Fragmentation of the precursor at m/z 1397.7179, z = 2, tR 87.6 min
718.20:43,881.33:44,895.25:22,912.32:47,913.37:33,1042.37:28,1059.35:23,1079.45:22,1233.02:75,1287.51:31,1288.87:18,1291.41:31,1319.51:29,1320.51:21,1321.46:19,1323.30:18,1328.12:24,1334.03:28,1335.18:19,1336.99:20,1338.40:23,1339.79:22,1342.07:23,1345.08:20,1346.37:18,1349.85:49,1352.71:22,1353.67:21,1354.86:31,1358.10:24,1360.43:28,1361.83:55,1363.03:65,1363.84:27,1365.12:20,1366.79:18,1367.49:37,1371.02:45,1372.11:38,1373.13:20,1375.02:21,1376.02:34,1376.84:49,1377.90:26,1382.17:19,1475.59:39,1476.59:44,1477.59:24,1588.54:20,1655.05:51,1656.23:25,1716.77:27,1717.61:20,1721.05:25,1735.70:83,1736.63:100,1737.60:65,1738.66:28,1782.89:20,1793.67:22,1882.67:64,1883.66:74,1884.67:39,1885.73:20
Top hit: [Carbamidomethyl]-GQLTIDQVFPYPSVLSEEQAQFLK
Probability: 0.35
Could also be: -
Ion assignments: 1079.45 [y(9)], 1291.41 [y(11)], 1475.59 [y(13)], 1735.70 [y(15)], 1882.67 [y(16)], 912.32 [b(8)], 1059.35 [b(9)], 1319.51 [b(11)], 895.25 [b(8)-NH3], 1042.37 [b(9)-NH3], 913.37 [b(8) iso1], 1320.51 [b(11) iso1], 1476.59 [y(13) iso1], 1736.63 [y(15) iso1], 1883.66 [y(16) iso1]

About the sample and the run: Sample conditions: material: liver. Enzyme: trypsin. Precursor fragmentation: CID. Fragment tolerance: 0.5 m/z.